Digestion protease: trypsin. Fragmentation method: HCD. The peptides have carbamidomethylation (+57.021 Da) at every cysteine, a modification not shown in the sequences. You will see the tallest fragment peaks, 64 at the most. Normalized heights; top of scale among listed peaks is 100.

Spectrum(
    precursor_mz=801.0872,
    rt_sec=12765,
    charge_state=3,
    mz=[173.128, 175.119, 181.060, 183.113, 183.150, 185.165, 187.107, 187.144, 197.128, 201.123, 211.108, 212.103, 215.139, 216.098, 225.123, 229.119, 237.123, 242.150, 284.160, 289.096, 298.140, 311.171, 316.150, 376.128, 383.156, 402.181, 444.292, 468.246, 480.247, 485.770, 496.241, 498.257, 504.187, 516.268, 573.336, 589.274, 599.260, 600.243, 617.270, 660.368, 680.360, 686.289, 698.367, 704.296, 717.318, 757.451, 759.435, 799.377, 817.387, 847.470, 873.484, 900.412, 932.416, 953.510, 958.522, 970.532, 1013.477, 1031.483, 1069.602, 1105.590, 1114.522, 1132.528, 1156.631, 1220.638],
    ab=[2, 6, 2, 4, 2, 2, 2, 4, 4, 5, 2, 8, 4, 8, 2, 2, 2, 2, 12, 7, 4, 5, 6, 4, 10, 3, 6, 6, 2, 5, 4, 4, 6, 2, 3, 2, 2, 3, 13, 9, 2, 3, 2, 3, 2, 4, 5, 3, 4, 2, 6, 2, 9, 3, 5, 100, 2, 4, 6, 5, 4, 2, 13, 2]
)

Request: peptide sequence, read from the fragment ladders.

Precursor: m/z 801.0872; charge: 3+; neutral mass: 2400.240 Da.

Series: y; read from: C-terminus; start: water plus a proton (19.018):
y1 175.119: +156.101 = R
y ion 444.292: +269.173 = possibly L/I + R
y ion 573.336: +129.044 = E
y ion 660.368: +87.032 = S
y ion 759.435: +99.067 = V
y ion 873.484: +114.049 = N
y ion 970.532: +97.048 = P
y ion 1069.602: +99.070 = V
y ion 1156.631: +87.029 = S
Intact peptide (MH+) less the final y ion: 1244.62 = an unread stretch

From the N-terminus, the b series, with one proton (1.007) as its origin:
b2 216.098: +215.091 = possibly N + T, or Q + S
b3 376.128: +160.030 = C(+57.02)
b4 504.187: +128.059 = Q
b5 617.270: +113.083 = L/I
b6 704.296: +87.026 = S
b7 817.387: +113.091 = L/I
b8 932.416: +115.029 = D
b9 1031.483: +99.067 = V
b10 1132.528: +101.045 = T

Between the cleavages of b 1132.528 and y 1156.631, by the precursor mass: 113.10 = L/I

Putting the steps together: [215.091]CQLSLDVTLSVPNVSE[269.173]R. This is not a full sequence. Mass does not tell L from I, so L stands for either.

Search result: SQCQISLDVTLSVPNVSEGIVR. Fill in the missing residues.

SQ accounts for the 215.091 gap (calc. 215.091).
GIV accounts for the 269.173 gap (calc. 269.174).
Its calculated mass is 2400.232 Da, and the precursor gives 2400.240.

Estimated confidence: very high
Assignments: 173.128 -> internal-IS-CO, 175.119 -> y1, 183.113 -> internal-IS-H2O, 187.107 -> internal-SV, 187.144 -> internal-TL-CO, 197.128 -> internal-VP, 201.123 -> internal-IS, 212.103 -> internal-PN, 215.139 -> internal-TL, 216.098 -> b2, 229.119 -> internal-LD, 242.150 -> internal-QI, 284.160 -> internal-SVP, 289.096 -> internal-QC, 298.140 -> internal-SLD-H2O, 311.171 -> internal-VPN, 316.150 -> internal-SLD, 376.128 -> b3, 402.181 -> internal-CQI, 444.292 -> y4, 485.770 -> y9²⁺, 504.187 -> b4, 573.336 -> y5, 589.274 -> a5, 599.260 -> b5-H2O, 600.243 -> b5-NH3, 617.270 -> b5, 660.368 -> y6, 686.289 -> b6-H2O, 704.296 -> b6, 759.435 -> y7, 799.377 -> b7-H2O, 817.387 -> b7, 873.484 -> y8, 932.416 -> b8, 953.510 -> y9-NH3, 970.532 -> y9, 1013.477 -> b9-H2O, 1031.483 -> b9, 1069.602 -> y10, 1114.522 -> b10-H2O, 1132.528 -> b10, 1156.631 -> y11